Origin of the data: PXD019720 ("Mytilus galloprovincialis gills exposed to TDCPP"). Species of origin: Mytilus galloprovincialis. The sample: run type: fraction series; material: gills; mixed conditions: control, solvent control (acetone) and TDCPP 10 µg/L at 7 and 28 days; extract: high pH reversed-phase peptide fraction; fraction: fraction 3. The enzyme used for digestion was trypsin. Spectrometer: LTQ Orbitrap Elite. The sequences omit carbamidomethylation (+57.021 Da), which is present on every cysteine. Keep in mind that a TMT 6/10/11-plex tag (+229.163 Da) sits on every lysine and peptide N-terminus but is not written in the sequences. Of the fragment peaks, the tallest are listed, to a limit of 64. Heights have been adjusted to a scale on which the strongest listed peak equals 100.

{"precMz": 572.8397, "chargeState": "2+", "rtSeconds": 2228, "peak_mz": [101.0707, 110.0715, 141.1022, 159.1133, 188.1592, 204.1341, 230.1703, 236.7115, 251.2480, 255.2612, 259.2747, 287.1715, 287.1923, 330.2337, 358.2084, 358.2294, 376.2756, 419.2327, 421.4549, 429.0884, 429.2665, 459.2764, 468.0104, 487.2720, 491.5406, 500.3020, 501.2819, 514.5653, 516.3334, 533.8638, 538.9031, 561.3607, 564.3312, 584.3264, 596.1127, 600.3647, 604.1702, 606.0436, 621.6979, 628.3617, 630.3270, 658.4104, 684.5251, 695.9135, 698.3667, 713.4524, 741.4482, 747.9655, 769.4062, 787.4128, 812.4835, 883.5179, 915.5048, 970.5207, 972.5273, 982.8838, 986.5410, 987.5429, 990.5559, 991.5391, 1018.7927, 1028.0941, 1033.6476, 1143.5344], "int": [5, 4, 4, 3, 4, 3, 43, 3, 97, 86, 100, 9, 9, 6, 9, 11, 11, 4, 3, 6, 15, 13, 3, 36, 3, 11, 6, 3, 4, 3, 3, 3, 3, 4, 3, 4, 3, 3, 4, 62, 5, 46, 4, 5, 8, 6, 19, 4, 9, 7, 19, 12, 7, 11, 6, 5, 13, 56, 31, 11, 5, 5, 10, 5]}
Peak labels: 376.2756 (y1); 561.3607 (y3); 658.4104 (y4); 287.1923 (b1); 358.2294 (b2); 487.2720 (b3); 584.3264 (b4); 698.3667 (b5); 769.4062 (b6); 330.2337 (a2); 459.2764 (a3); 564.3312 (precursor-NH3^2); 230.1703 (tag ion)
Top hit: GAEPNAK (very high)
Modifications: only the fixed ones
Formula: C44[13C]8H87N11[15N]2O15
Calculated monoisotopic mass: 1143.6654 Da
Precursor error: -0.5 ppm
Intensity explained: 22%
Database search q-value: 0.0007
Protein match: EF-hand domain-containing protein (MGAL_10B019605, A0A8B6G4C5)
Organism: Mytilus galloprovincialis
Observed mass: 1143.665 Da
Residues the ladder does not order: none